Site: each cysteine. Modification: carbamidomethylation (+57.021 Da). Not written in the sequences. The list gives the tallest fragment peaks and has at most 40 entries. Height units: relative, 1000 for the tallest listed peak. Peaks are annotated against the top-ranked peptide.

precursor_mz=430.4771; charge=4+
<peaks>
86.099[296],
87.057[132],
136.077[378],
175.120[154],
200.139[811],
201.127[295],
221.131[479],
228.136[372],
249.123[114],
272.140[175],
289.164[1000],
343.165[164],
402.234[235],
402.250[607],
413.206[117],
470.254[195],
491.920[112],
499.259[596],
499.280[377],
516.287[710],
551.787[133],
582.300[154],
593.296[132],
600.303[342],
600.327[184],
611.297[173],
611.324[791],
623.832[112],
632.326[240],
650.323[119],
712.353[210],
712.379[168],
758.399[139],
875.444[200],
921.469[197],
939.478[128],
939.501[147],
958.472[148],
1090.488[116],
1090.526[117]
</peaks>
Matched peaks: 175.120 = y1, 289.164 = y2, 402.250 = y3, 516.287 = y4, 632.326 = y10++, 228.136 = b2, 343.165 = b3, 939.501 = b8, 470.254 = b8++, 551.787 = b9++, 272.140 = y2-NH3, 499.259 = y4-NH3, 593.296 = b10-H2O++, 650.323 = b11-H2O++, 87.057 = a1, 200.139 = a2, 86.099 = immonium L/I, 136.077 = immonium Y
Leading candidate: NLDIERPTYTNLNR, very strong
Formula: C73H119N23O25; Residues whose order the peaks leave open: N1-L2, E5-T8

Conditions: Organism of origin: Homo sapiens. The proteins were cleaved with trypsin. Run on TripleTOF 5600.